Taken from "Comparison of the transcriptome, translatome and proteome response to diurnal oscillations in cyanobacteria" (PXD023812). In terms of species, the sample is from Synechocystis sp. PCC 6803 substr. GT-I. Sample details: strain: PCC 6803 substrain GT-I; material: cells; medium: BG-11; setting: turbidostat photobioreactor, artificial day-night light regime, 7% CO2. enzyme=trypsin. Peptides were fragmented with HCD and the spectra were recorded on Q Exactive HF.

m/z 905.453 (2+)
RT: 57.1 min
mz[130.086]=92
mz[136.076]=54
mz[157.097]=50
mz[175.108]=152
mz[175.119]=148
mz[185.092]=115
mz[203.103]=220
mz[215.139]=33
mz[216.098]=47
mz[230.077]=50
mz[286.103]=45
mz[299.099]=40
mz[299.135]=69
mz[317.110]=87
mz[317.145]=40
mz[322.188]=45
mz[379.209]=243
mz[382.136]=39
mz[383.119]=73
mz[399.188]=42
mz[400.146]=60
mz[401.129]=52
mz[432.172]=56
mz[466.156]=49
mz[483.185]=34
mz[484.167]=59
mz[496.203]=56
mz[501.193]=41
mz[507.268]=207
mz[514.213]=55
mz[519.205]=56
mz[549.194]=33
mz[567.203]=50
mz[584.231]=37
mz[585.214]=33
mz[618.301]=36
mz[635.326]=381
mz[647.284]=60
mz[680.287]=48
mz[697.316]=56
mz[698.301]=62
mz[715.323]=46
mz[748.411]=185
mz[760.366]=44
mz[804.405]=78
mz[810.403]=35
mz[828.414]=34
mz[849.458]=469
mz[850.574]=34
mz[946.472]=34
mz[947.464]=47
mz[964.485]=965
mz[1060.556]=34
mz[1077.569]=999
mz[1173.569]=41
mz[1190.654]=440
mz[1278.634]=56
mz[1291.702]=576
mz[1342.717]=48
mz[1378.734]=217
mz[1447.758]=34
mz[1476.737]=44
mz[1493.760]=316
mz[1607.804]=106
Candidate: TTNN[Deamidated]STLLDTIQQGFR
Estimated probability: 0.99
Also possible: none in contention
Chemical formula: C76H124N22O29
Theoretical neutral mass: 1808.8905 Da
Share of listed intensity explained: 82%
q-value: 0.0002
Species: Synechocystis sp.
Precursor neutral mass: 1808.891 Da
Order not fixed by the main ion series: none
Interpreted peaks: y1 (175.119) | y2 (322.188) | y3 (379.209) | y4 (507.268) | y5 (635.326) | y6 (748.411) | y7 (849.458) | y8 (964.485) | y9 (1077.569) | y10 (1190.654) | y11 (1291.702) | y12 (1378.734) | y13 (1493.760) | y14 (1607.804) | y14^2 (804.405) | b2 (203.103) | b3 (317.145) | b4 (432.172) | b5 (519.205) | y5-17 (618.301) | y8-18 (946.472) | y8-17 (947.464) | y13-17 (1476.737) | b2-18 (185.092) | b3-18 (299.135) | b5-18 (501.193) | b7-18 (715.323) | b8-18 (828.414) | a2 (175.108) | internal TL (215.139) | internal TN (216.098) | internal NN[Deamidated] (230.077) | internal NN[Deamidated]S-18 (299.099) | internal NN[Deamidated]S (317.110)